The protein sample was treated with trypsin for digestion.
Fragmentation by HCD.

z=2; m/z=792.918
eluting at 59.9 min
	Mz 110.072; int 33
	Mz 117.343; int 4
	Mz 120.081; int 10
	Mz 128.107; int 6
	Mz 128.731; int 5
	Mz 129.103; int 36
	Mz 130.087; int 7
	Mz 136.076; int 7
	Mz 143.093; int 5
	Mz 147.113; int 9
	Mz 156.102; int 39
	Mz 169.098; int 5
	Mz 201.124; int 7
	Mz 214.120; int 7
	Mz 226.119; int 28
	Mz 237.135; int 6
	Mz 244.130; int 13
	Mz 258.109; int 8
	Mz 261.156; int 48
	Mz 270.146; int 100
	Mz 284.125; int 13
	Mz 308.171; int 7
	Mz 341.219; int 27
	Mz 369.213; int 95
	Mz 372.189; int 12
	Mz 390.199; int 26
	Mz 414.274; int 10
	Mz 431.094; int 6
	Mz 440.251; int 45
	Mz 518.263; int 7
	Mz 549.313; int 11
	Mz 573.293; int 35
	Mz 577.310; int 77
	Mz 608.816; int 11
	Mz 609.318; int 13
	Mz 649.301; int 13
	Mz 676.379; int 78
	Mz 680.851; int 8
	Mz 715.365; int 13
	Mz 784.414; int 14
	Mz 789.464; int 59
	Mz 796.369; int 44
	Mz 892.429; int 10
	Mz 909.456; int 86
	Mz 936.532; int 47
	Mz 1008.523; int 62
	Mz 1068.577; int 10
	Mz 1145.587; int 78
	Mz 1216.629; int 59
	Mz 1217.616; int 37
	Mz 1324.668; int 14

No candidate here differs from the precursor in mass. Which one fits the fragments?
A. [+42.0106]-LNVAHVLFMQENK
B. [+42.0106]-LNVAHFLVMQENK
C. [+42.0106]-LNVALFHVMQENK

Best fit: A

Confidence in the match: secure
Peak identities: 110.07 (H immonium) | 120.08 (F immonium) | 128.11 (a1) | 129.10 (y1-H2O) | 130.09 (y1-NH3) | 147.11 (y1) | 156.10 (b1) | 214.12 (internal-NV) | 237.14 (internal-HV) | 244.13 (y2-NH3) | 258.11 (internal-QE) | 261.16 (y2) | 270.15 (b2) | 308.17 (internal-VAH) | 341.22 (a3) | 369.21 (b3) | 372.19 (y3-H2O) | 390.20 (y3) | 440.25 (b4) | 518.26 (y4) | 549.31 (a5) | 573.29 (y9++) | 577.31 (b5) | 608.82 (y10++) | 609.32 (y10++ M+1) | 649.30 (y5) | 676.38 (b6) | 715.37 (y12++) | 789.46 (b7) | 796.37 (y6) | 892.43 (y7-NH3) | 909.46 (y7) | 936.53 (b8) | 1008.52 (y8) | 1145.59 (y9) | 1216.63 (y10) | 1324.67 (b11)